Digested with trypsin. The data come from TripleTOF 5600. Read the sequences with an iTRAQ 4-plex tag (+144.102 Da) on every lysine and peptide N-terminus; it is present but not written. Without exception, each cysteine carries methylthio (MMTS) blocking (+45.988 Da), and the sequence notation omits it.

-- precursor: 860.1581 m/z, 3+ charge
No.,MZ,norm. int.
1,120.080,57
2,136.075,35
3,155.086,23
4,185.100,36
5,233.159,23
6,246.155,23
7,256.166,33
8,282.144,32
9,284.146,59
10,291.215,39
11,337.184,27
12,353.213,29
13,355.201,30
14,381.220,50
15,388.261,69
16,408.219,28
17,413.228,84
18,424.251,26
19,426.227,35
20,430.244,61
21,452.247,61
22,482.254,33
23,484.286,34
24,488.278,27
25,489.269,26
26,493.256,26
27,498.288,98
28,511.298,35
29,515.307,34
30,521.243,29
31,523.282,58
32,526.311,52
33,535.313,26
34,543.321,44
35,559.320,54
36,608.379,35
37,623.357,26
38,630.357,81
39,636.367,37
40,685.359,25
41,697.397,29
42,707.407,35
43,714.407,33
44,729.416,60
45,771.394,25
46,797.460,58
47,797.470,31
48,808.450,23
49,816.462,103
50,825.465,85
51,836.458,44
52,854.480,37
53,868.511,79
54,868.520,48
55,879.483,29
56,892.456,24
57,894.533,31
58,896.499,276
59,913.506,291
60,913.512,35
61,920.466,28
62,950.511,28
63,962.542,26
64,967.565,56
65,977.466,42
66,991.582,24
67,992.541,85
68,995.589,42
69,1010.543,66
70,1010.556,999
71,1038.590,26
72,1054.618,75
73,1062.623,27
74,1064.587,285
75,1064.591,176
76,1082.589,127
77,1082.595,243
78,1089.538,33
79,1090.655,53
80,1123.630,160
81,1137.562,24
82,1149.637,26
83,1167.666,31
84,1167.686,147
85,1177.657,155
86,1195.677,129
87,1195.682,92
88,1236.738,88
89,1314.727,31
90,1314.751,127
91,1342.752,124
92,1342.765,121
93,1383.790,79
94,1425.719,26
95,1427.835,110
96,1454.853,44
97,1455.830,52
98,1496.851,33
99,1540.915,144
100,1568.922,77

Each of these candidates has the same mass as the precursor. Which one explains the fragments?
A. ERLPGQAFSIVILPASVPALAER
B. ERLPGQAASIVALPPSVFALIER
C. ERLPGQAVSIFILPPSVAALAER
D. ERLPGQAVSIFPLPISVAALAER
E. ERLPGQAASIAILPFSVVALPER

(C)

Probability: 99%
Assignments:
immonium F	120.080
a1	246.155
int(AAL)	256.166
int(PPS)	282.144
b2-NH3	413.228
b2	430.244
int(PPSVA)	452.247
y4	488.278
b8^2	498.288
int(PPSVAA)	523.282
b3-NH3	526.311
y5	559.320
b4-NH3	623.357
y6	630.357
b5	697.397
y7	729.416
a6	797.470
b6-NH3	808.450
y8	816.462
b6	825.465
p-NH3^3	854.480
y17-H2O^2	868.511
b7-NH3	879.483
b7	896.499
y9	913.512
y10-H2O	992.541
b8	995.589
y10	1010.556
b9-H2O	1064.591
b9	1082.595
y11	1123.630
a10	1167.686
b10-H2O	1177.657
b10	1195.682
y12	1236.738
a11	1314.751
b11	1342.765
y13	1383.790
a12	1427.835
b12	1455.830
y14	1496.851
a13	1540.915
b13	1568.922